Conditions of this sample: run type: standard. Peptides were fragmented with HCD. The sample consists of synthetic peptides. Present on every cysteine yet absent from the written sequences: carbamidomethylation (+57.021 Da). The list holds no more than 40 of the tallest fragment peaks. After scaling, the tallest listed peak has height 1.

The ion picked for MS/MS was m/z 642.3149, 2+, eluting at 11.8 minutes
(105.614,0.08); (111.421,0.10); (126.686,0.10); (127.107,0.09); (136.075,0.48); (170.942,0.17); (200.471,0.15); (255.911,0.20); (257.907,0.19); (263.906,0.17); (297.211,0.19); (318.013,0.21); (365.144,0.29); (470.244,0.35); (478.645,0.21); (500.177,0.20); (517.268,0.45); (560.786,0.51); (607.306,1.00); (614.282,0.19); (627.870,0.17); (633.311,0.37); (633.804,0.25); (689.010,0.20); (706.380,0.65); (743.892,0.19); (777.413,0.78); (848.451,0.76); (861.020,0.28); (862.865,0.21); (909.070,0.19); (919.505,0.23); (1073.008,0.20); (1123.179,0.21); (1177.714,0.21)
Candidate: YSNAAAVHSAHR
Probability: 0.99
PTMs: none
Chemical formula: C54H82N20O17
Calculated monoisotopic mass: 1282.6167 Da
Share of listed intensity explained: 58%
Observed mass: 1282.615 Da
Order taken from the database: S9-R12
Assignments: imm. Y = 136.075, b3 = 365.144, y4 = 470.244, y10^2 = 517.268, y11^2 = 560.786, y5 = 607.306, parent-H2O^2 = 633.311, parent-NH3^2 = 633.804, y6 = 706.380, y7 = 777.413, y8 = 848.451